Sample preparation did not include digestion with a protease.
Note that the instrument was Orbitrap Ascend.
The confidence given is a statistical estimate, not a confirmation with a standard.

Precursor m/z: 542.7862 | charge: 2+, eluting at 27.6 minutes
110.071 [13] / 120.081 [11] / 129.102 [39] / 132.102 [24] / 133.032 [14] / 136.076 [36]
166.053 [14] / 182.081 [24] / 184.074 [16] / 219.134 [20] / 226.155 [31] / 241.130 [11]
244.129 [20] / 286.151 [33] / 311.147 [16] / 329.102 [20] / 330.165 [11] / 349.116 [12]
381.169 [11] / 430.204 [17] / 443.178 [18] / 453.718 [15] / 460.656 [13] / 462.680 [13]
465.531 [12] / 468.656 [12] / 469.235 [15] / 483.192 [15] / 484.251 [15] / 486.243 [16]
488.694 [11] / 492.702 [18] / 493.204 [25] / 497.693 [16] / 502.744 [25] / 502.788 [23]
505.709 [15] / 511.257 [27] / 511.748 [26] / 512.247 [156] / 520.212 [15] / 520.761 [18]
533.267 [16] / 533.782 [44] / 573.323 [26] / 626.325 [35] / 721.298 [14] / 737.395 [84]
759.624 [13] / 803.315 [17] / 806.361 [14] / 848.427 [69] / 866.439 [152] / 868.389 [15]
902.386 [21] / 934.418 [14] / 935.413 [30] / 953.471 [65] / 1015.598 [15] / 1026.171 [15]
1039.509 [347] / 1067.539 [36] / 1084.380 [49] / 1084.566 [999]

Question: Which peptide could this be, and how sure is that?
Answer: REPEPKESL, 0.99

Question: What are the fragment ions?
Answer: 132.102 [y1+], 219.134 [y2+], 286.151 [b2+], 330.165 [y3-H2O+], 484.251 [a4+], 512.247 [b4+], 533.782 [p-H2O++], 573.323 [y5+], 737.395 [b6+], 848.427 [b7-H2O+], 866.439 [b7+], 953.471 [b8+], 1084.566 [p+]

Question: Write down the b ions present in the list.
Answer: b2, b4, b6, b7 and b8.

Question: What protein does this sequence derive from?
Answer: AP-4 complex accessory subunit RUSC2 (RUSC2, Q8N2Y8), residues 1428 to 1436.